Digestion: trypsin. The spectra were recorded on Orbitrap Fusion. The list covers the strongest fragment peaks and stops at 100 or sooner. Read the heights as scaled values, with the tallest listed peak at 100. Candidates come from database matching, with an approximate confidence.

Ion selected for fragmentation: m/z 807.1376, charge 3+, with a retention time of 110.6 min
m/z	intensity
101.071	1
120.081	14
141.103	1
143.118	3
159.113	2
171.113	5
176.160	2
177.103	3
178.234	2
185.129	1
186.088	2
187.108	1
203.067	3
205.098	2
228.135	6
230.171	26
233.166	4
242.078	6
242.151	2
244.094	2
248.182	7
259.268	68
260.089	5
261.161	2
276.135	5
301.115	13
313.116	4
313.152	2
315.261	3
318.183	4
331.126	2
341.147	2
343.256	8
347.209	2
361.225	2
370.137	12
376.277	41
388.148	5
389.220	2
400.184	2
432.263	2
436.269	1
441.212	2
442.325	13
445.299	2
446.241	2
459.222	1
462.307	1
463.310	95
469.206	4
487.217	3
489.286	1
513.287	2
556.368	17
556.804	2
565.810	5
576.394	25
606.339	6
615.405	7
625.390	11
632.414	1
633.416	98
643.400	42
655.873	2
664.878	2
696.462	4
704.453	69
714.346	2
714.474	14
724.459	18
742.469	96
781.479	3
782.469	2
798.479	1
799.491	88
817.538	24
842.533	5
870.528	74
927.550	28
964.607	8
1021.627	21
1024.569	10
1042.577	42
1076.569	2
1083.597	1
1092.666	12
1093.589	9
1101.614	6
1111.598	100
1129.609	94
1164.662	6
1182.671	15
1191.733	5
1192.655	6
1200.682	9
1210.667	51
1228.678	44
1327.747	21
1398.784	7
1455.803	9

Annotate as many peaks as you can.
376.277 y1 +K[TMT6plex] | 463.310 y2 +S | 576.394 y3 +I | 633.416 y4 +G | 704.453 y5 +A | 817.538 y6 +L | 964.607 y7 +F | 1021.627 y8 +G | 1092.666 y9 +A | 1191.733 y10 +V | 343.256 b1 +[TMT6plex]-L | 442.325 b2 +V | 556.368 b3 +N | 643.400 b4 +S | 742.469 b5 +V | 799.491 b6 +G | 870.528 b7 +A | 927.550 b8 +G | 1042.577 b9 +D | 1129.609 b10 +S | 1228.678 b11 +V | 1327.747 b12 +V | 1398.784 b13 +A | 1455.803 b14 +G | 445.299 y2-H2O | 615.405 y4-H2O | 625.390 b4-H2O | 724.459 b5-H2O | 781.479 b6-H2O | 782.469 b6-NH3 | 1024.569 b9-H2O | 1111.598 b10-H2O | 1210.667 b11-H2O | 315.261 a1 | 714.474 a5 | 842.533 a7 | 1101.614 a10 | 1200.682 a11 | 143.118 internal VA-CO | 159.113 internal SV-CO | 171.113 internal VA | 177.103 internal GF-CO | 185.129 internal LA | 186.088 internal GAG | 187.108 internal SV | 203.067 internal DS | 205.098 internal GF | 228.135 internal VGA | 233.166 internal FL-CO | 242.078 internal GDS-H2O | 242.151 internal LAG | 244.094 internal AGD | 260.089 internal GDS | 261.161 internal FL | 276.135 internal AGF | 301.115 internal GAGD | 318.183 internal GFL | 331.126 internal AGDS | 389.220 internal AGFL | 120.081 imm(F) | 230.171 whole tag

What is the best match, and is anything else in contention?
[TMT6plex]-LVNSVGAGDSVVAGFLAGISK[TMT6plex], probability 99%

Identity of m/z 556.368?
Assignment for m/z 556.368: b3, i.e. the first 3 residues (LVN), charge 1+.

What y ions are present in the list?
y1, y2, y3, y4, y5, y6, y7, y8, y9 and y10.